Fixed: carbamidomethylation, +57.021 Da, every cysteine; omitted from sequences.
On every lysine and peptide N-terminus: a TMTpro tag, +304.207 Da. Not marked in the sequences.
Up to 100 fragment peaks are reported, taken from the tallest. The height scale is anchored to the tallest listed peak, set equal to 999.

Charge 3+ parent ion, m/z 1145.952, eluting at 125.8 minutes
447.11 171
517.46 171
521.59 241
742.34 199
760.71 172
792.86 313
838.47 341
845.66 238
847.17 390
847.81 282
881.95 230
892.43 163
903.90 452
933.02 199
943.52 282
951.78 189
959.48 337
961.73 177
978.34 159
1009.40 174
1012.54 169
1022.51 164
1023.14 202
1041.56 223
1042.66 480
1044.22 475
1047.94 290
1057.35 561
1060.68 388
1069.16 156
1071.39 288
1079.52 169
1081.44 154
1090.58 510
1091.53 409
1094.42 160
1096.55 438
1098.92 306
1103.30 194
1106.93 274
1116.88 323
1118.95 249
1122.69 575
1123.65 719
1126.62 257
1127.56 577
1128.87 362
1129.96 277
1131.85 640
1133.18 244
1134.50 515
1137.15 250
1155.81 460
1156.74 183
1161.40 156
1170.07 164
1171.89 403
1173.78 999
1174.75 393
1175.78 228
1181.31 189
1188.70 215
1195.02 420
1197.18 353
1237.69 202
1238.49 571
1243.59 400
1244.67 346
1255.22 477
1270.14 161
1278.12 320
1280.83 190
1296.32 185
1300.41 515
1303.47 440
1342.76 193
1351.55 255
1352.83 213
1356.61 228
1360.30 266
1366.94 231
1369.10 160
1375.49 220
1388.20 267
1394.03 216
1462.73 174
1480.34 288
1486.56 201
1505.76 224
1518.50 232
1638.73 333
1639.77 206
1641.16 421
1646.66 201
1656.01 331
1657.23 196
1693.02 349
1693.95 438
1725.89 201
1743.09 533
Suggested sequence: LVNTLNTIPSLGQSPGPVVVSNNSSAHGSQR picked at isotope +1
Chance of being right: 80%
Close rivals: LVNTLNTIPSLGQSPGPVVVSN(deam)NSSAHGSQR - 5%
Protein match: Pogo transposable element with ZNF domain (POGZ, Q7Z3K3)
Protein positions: 320-350
Observed mass: 3434.834 Da (M+1 peak)
Annotated peaks (best match):
| m/z | ion |
|---|---|
| 447.11 | y4 |
| 517.46 | b2 |
| 742.34 | y7 |
| 845.66 | b5 |
| 847.17 | y17 2+ |
| 943.52 | y9 |
| 959.48 | b6 |
| 1042.66 | b7-H2O |
| 1057.35 | y10 |
| 1060.68 | b7 |
| 1096.55 | b19 2+ |
| 1126.62 | y11-H2O |
| 1131.85 | y23 2+ |
| 1137.15 | b20-H2O 2+ |
| 1173.78 | b8 |
| 1174.75 | b8 iso1 |
| 1237.69 | b22-H2O 2+ |
| 1238.49 | y25 2+ |
| 1243.59 | y12 |
| 1244.67 | y12 iso1 |
| 1342.76 | y13 |
| 1656.01 | b13 |
| 1693.02 | y17 |
| 1693.95 | y17 iso1 |
| 1743.09 | b14 |

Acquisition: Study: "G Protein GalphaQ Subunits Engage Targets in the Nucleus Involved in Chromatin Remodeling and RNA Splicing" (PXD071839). Taxonomy: Homo sapiens. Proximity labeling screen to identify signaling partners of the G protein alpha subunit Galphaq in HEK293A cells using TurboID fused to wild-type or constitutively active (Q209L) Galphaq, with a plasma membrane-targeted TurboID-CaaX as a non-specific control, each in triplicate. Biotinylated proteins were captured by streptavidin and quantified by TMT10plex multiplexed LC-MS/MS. Conditions of this sample: strain: HEK293A; material: cells; extract: streptavidin pulldown of biotinylated proteins; multiplexed conditions: Galphaq(Q209L)-TurboID, Galphaq(wild type)-TurboID, TurboID-CaaX control. Digestion enzyme: trypsin. Acquisition details: instrument Orbitrap Fusion, fragmentation CID. Fragment tolerance: 0.5 m/z.